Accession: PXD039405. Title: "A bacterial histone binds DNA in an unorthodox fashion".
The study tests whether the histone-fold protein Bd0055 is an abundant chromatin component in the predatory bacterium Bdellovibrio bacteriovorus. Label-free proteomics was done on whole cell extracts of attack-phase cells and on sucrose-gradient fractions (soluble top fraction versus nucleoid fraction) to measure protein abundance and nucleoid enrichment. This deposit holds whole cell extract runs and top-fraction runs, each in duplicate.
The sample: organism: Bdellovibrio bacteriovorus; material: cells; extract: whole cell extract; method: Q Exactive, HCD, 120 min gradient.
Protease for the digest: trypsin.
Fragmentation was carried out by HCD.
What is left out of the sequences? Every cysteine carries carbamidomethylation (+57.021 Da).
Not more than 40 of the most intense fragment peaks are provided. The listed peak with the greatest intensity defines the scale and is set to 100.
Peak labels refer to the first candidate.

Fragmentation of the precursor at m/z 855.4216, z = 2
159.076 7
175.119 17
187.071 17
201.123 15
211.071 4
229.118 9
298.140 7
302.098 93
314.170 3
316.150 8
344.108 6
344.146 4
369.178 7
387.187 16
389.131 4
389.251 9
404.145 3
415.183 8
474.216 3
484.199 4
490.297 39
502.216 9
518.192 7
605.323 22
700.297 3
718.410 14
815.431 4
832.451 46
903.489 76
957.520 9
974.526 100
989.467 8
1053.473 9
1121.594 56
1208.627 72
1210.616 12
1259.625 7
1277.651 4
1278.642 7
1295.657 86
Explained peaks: a2 = 159.076, y1 = 175.119, b2 = 187.071, internal LS = 201.123, internal DL = 229.118, internal DLS-H2O = 298.140, b3 = 302.098, internal DLS = 316.150, internal DDL = 344.146, a4 = 387.187, y3 = 389.251, b4 = 415.183, a5 = 474.216, b5-H2O = 484.199, y4 = 490.297, b5 = 502.216, y5 = 605.323, y6 = 718.410, y7-NH3 = 815.431, y7 = 832.451, y8 = 903.489, y9 = 974.526, y10 = 1121.594, y11 = 1208.627, y12-H2O = 1277.651, y12-NH3 = 1278.642, y12 = 1295.657
Best hit: ADDLSSFAANLDTTLR (confidence 99%)
Mods: none; Mass error: +1.1 ppm; Share of listed intensity explained: 90%; Backbone bonds with an ion: 13 of 15; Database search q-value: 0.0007; Protein: Protein glutaminase domain-containing protein (Bd2842, Q6MJD7); Species: Bdellovibrio bacteriovorus; Precursor neutral mass: 1708.829 Da